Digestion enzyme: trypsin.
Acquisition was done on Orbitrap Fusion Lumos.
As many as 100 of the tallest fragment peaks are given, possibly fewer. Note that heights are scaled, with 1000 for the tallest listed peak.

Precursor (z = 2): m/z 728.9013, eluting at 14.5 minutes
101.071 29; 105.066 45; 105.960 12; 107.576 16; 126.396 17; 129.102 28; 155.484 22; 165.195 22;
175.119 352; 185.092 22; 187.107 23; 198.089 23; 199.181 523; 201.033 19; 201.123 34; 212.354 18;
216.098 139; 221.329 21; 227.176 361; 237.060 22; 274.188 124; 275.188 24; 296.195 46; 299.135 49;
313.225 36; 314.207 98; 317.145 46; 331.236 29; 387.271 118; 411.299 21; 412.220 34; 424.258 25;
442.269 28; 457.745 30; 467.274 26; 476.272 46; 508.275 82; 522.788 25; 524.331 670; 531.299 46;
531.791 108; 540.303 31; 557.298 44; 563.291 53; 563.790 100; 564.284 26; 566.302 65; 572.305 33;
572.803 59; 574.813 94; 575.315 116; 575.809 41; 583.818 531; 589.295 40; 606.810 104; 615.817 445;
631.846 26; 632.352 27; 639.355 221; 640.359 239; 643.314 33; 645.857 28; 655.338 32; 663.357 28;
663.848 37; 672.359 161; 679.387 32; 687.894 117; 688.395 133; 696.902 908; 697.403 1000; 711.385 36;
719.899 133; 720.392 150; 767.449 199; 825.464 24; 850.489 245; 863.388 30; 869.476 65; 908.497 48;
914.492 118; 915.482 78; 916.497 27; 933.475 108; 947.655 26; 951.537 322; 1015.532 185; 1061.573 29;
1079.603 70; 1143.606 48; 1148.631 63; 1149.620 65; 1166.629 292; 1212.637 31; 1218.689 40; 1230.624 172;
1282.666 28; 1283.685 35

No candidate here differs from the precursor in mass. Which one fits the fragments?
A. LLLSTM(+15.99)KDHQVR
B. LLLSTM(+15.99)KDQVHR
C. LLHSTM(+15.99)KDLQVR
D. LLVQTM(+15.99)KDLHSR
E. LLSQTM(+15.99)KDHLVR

LLSQTM(+15.99)KDHLVR, choice E. Compare the matched b and y ions: 7 for A, 6 for B, 7 for C, 6 for D and 20 for E.

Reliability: 99%
Peak assignments:
175.119: y1
274.188: y2
387.271: y3
524.331: y4
639.355: y5
767.449: y6
914.492: y7
457.745: y7²⁺
1015.532: y8
508.275: y8²⁺
1143.606: y9
572.305: y9²⁺
1230.624: y10
615.817: y10²⁺
672.359: y11²⁺
227.176: b2
314.207: b3
442.269: b4
933.475: b8
1282.666: b11
850.489: y7-CH4SO
951.537: y8-CH4SO
476.272: y8-CH4SO²⁺
1079.603: y9-CH4SO
540.303: y9-CH4SO²⁺
563.291: y9-H2O²⁺
563.790: y9-NH3²⁺
1166.629: y10-CH4SO
1212.637: y10-H2O
583.818: y10-CH4SO²⁺
606.810: y10-H2O²⁺
640.359: y11-CH4SO²⁺
663.357: y11-H2O²⁺
663.848: y11-NH3²⁺
296.195: b3-H2O
424.258: b4-H2O
869.476: b8-CH4SO
1218.689: b11-CH4SO
199.181: a2
696.902: p-CH4SO²⁺
719.899: p-H2O²⁺
720.392: p-NH3²⁺
198.089: int. SQ-H2O
201.123: int. LS
216.098: int. SQ
299.135: int. SQT-H2O
317.145: int. SQT
101.071: imm Q
697.403: p-CH4SO²⁺ M+1